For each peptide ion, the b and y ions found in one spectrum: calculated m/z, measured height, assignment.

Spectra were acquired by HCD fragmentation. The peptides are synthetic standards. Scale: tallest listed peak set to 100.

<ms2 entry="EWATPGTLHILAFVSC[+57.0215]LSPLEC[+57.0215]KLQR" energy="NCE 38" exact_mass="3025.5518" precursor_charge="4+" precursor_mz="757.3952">
<mz_array>175.119 303.178 316.129 352.697 387.166 416.262 417.219 473.761 522.287 544.357 565.803 622.345 645.846 702.360 704.387 745.876 795.411 833.430 847.122 868.945 946.514 961.005 1043.567 1086.077 1130.599 1219.647 1243.683 1403.713 1490.745 1589.814 1736.882</mz_array>
<intensity_array>14 9 16 3 5 13 2 6 51 8 22 4 1 4 25 8 3 24 2 2 14 2 100 3 50 2 13 7 14 3 2</intensity_array>
<label>"y1" "y2" "b2" "y5++" "b3" "y3" "y6++" "y7++" "y8++" "y4" "y9++" "y10++" "b12++" "y11++" "y5" "y12++" "y13++" "y6" "y22+++" "y14++" "y7" "y16++" "y8" "y18++" "y9" "b11" "y10" "y11" "y12" "y13" "y14"</label>
</ms2>

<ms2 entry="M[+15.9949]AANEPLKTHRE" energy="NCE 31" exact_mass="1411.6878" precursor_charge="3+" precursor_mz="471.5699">
<mz_array>148.060 219.080 221.114 271.638 290.117 304.162 335.685 440.754 441.220 505.275 533.202 542.268 562.296 597.815 633.325 633.333 670.363 743.339 783.447 880.500 1123.585</mz_array>
<intensity_array>11 20 1 9 5 10 19 96 13 10 6 100 38 93 66 66 53 3 10 45 3</intensity_array>
<label>"y1" "b2" "y3++" "y4++" "b3" "y2" "y5++" "y7++" "y3" "y8++" "b5" "y4" "y9++" "y10++" "b11++" "y11++" "y5" "b7" "y6" "y7" "y9"</label>
</ms2>

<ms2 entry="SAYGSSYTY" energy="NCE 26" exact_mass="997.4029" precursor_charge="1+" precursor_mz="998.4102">
<mz_array>159.076 182.081 283.129 322.140 379.161 446.192 466.193 533.224 553.225 620.256 677.278 716.289 817.336 840.341</mz_array>
<intensity_array>4 4 65 26 52 24 47 15 51 13 30 54 72 100</intensity_array>
<label>"b2" "y1" "y2" "b3" "b4" "y3" "b5" "y4" "b6" "y5" "y6" "b7" "b8" "y7"</label>
</ms2>